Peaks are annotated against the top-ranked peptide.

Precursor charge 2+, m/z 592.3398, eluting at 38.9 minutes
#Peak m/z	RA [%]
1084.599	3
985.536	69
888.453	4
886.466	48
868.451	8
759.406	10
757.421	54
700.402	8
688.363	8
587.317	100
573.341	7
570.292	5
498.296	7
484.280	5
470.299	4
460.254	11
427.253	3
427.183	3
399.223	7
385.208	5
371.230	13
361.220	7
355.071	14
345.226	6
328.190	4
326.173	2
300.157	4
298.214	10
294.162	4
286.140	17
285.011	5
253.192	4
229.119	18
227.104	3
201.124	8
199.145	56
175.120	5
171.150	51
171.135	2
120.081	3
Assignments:
mz,ion
171.150,a2
175.120,y1
199.145,b2
201.124,int. VQ[+0.9840]-CO
227.104,int. PE
229.119,int. VQ[+0.9840]
286.140,int. VQ[+0.9840]G
294.162,y5++
298.214,b3
300.157,int. Q[+0.9840]GI
326.173,int. PEV
328.190,int. VVQ[+0.9840]
361.220,y3
385.208,int. VVQ[+0.9840]G
399.223,int. VQ[+0.9840]GI
427.253,b4
484.280,b5
570.292,y5-NH3
587.317,y5
700.402,y6
757.421,y7
868.451,y8-H2O
886.466,y8
985.536,y9
1084.599,y10
Peptide: VVVQ[+0.9840]GIPEVSR (99%)
Modified residues: deamidation on Q4
Monoisotopic mass: 1182.6608 Da
Protein match: DNA-directed RNA polymerase III subunit RPC1 (POLR3A, O14802)
Observed mass: 1182.665 Da
Order not fixed by the main ion series: P7-E8, V9-S10

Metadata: The sample analysed here came from Homo sapiens. Proteolysis: trypsin. MS2 fragmentation method: HCD.